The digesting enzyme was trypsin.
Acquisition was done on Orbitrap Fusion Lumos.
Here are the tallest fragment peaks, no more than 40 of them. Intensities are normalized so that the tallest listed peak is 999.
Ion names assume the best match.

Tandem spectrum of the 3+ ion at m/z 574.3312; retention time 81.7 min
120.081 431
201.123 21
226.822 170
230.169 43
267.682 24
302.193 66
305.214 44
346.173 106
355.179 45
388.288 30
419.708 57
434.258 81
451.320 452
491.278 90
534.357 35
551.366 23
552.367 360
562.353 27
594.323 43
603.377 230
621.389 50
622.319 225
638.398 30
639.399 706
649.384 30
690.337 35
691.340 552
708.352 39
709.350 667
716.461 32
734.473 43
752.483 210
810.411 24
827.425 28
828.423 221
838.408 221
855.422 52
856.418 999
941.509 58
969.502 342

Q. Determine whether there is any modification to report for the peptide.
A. Yes. Reportable: a TMTpro tag on the N-terminus and a TMTpro tag on K10.

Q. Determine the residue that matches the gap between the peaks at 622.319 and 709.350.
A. The spacing of 87.031 matches serine (S), whose residue mass is 87.032.

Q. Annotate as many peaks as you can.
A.
mz,ion
451.320,y1
552.367,y2
639.399,y3
752.483,y4
434.258,b1
491.278,b2
622.319,b3
709.350,b4
856.418,b5
969.502,b6
534.357,y2-H2O
267.682,y2-H2O(2+)
621.389,y3-H2O
734.473,y4-H2O
691.340,b4-H2O
838.408,b5-H2O
594.323,a3
828.423,a5
941.509,a6
201.123,int(LS)
120.081,F immonium
305.214,intact tag

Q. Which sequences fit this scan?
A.
- (+304.21)-EGMSFLLSTK(+304.21): secure

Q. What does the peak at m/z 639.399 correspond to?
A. m/z 639.399: y3, the last 3 residues (STK), charge 1+.

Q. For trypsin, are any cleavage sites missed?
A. No.

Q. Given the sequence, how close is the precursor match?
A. The error is -0.5 ppm relative to the theoretical m/z of 574.3315.